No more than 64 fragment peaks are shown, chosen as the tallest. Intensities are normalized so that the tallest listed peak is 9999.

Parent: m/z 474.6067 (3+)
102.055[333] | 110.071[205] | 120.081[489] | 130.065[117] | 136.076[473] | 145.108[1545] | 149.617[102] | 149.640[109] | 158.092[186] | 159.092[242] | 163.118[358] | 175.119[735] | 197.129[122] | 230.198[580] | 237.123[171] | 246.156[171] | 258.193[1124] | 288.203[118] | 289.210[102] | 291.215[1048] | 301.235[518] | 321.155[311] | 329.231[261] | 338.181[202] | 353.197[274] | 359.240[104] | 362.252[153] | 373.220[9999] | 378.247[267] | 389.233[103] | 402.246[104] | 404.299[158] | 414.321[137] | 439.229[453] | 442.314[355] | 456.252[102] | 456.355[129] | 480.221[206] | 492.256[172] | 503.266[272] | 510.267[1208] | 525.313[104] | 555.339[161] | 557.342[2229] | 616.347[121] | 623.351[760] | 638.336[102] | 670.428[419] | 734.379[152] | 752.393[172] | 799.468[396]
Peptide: (+144.10)-LALDIEIATYR (tentative) / (+144.10)-LALDLEIATYR (tentative)
Measured neutral mass: 1420.798 Da
Matched peaks (top candidate): 102.055 imm(E); 136.076 imm(Y); 145.108 cleaved tag; 158.092 y1-NH3+; 175.119 y1+; 230.198 a1+; 258.193 b1+; 301.235 a2+; 321.155 y2-NH3+; 329.231 b2+; 338.181 y2+; 414.321 a3+; 439.229 y3+; 442.314 b3+; 492.256 y4-H2O+; 510.267 y4+; 557.342 b4+; 623.351 y5+; 670.428 b5+; 734.379 y6-H2O+; 752.393 y6+; 799.468 b6+

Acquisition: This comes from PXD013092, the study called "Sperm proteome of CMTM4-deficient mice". Species: Mus musculus. Experimental condition: material: sperm; itraq mix: Cmtm4 knockout and wild type. Proteolytic enzyme: trypsin. Instrument for these spectra: Q Exactive.